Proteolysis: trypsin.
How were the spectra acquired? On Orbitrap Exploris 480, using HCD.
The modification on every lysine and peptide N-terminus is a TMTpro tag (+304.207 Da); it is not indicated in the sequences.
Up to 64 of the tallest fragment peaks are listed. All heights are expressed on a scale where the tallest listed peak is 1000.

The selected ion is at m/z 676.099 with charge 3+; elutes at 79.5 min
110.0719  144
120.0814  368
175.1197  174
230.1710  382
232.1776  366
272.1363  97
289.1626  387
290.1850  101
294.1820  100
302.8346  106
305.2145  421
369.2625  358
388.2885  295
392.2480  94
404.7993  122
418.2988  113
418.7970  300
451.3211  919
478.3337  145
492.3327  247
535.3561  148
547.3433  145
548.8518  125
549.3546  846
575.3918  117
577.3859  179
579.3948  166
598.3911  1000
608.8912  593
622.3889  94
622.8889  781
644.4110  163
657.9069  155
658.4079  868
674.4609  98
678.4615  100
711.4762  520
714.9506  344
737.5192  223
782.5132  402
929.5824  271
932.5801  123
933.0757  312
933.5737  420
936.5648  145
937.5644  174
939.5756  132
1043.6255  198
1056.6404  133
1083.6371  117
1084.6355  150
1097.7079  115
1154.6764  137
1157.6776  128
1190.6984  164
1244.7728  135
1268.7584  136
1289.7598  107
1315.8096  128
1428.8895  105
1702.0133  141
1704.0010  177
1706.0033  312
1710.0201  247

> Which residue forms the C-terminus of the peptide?
Residue: lysine (K).

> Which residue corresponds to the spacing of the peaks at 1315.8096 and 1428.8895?
The separation is 113.0799, consistent with leucine or isoleucine (L/I) at residue mass 113.0841.

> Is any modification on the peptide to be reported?
No modification to report.

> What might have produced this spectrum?
  KVFNFALFK [0.99]

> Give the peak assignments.
598.39 y2 | 451.32 y1 | 658.41 b6++ | 549.35 b4++ | 622.89 b5++ | 711.48 y3 | 305.21 intact tag | 782.51 y4 | 120.08 F immonium | 369.26 b1++ | 714.95 b7++ | 418.80 b2++ | 929.58 y5 | 492.33 b3++ | 737.52 b1 | 1043.63 y6 | 1190.70 y7 | 1244.77 b5 | 1315.81 b6 | 1097.71 b4 | 1289.76 y8 | 1428.89 b7